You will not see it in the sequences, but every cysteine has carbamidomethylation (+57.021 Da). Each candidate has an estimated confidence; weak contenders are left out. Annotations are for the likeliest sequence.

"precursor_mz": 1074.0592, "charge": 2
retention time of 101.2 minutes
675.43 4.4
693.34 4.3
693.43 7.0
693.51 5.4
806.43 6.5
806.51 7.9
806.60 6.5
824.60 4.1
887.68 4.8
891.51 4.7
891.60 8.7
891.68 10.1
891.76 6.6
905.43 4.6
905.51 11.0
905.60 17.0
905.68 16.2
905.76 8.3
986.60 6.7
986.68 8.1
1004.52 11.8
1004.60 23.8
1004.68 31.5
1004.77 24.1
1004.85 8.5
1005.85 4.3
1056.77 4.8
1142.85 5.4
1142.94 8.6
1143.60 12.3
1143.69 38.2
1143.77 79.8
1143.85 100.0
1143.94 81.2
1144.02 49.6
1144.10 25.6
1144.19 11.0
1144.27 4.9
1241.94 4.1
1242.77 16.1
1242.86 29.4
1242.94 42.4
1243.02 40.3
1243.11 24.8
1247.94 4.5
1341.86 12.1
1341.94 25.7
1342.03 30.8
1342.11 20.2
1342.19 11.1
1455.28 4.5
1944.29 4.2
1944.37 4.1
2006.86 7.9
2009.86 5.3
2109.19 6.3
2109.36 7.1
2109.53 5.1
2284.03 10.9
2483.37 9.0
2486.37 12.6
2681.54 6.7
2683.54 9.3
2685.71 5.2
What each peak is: 1143.85: y11 | 1242.94: y12 | 1342.03: y13 | 1455.28: y14 | 693.43: b6 | 806.51: b7 | 905.60: b8 | 1004.68: b9 | 1944.29: b18 | 675.43: b6-H2O | 887.68: b8-H2O | 986.68: b9-H2O
Plausible peptides:
* IGDEYDIVVPDTQ[Deamidated]LSLAIGK	0.75
Neutral mass: 2146.104 Da

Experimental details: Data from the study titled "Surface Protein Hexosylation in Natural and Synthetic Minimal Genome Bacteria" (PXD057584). The study covers Mycoplasmoides genitalium G37 and Mycoplasma mycoides subsp. capri str. GM12. Experimental condition: strain: JCVI-Syn3A; material: membrane-enriched cell fraction; genotype: synthetic minimal genome; medium: SP4 medium with 3 mg/mL maltose; time: stationary phase; extract: trypsin/Lys-C digest, C18 cleanup. Protease used: trypsin. The experiment used LTQ Orbitrap Velos Pro as its mass spectrometer. Fragment masses are of low resolution, good to about 0.5 m/z.